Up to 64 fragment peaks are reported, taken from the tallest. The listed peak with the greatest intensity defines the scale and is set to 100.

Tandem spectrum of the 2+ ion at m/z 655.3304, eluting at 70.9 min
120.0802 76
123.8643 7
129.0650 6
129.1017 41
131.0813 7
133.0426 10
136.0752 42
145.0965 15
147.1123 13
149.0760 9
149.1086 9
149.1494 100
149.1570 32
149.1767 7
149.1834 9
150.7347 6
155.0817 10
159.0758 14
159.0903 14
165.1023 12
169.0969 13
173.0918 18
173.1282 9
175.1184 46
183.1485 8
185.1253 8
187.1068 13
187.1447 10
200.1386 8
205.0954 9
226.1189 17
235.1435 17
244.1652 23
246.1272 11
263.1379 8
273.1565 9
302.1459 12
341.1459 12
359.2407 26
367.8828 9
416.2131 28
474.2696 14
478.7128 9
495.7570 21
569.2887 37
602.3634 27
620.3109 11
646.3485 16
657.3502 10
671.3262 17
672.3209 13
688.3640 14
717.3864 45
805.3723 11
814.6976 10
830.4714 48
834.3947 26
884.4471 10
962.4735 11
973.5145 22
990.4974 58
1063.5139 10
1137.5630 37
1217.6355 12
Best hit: ATFC[Carbamidomethyl]LDKDALR, probability 0.99
PTMs: carbamidomethylation on C4; Chemical formula: C56H92N16O18S; Protein: Membrane-associated progesterone receptor component 2 (PGRMC2, O15173); Precursor neutral mass: 1308.646 Da; Peptide ends: one end was not made by the enzyme; Residues the ladder does not order: A1-T2, A9-L10
Fragment assignments: {"175.12": "y1", "359.24": "y3", "474.27": "y4", "602.36": "y5", "717.39": "y6", "830.47": "y7", "990.50": "y8", "495.76": "y8^2", "1137.56": "y9", "569.29": "y9^2", "173.09": "b2", "155.08": "b2-H2O", "302.15": "b3-H2O", "145.10": "a2", "120.08": "immonium F", "133.04": "immonium C(cam)"}

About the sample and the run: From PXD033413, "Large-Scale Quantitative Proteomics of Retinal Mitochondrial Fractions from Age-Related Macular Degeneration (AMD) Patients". The sample derives from Homo sapiens. Conditions of this sample: material: retinal pigment epithelium, organelle-enriched fraction; clinical group: early AMD (Minnesota Grading System stage 2). enzyme=trypsin. The measurements were made on Orbitrap Fusion Lumos.